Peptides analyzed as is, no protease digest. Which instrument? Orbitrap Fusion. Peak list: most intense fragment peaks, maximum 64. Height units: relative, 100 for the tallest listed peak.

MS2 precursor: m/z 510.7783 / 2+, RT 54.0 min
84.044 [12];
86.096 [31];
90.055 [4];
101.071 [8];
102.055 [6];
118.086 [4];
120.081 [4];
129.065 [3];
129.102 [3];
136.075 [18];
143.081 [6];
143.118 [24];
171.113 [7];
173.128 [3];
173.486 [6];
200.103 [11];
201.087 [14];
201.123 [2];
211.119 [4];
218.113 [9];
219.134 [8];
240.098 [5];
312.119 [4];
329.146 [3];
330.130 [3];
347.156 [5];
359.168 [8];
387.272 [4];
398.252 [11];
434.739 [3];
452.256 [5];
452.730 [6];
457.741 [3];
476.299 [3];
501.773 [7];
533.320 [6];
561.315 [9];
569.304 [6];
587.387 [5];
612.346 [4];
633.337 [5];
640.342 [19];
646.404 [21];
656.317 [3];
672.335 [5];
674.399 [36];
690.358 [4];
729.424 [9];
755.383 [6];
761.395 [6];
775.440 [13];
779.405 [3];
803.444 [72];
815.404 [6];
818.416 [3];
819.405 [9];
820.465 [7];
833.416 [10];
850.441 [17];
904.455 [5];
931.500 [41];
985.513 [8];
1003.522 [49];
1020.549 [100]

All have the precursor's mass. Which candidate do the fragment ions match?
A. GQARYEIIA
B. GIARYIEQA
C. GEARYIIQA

Option B. b and y ions matched in the spectrum: 3 for A, 11 for B and 5 for C.

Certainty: secure, 99%
Matched peaks: immonium E-H2O (84.04); immonium L/I (86.10); y1 (90.06); immonium Q (101.07); immonium E (102.06); immonium Y (136.08); a2 (143.12); b2 (171.11); y2-H2O (200.10); y2-NH3 (201.09); y2 (218.11); y3-H2O (329.15); y3-NH3 (330.13); y3 (347.16); b4 (398.25); b8-NH3++ (457.74); prec-H2O++ (501.77); a5 (533.32); b5 (561.32); a6 (646.40); b6 (674.40); y6-H2O (761.40); y6 (779.41); b7 (803.44); y7-NH3 (833.42); y7 (850.44); b8 (931.50); prec (1020.55)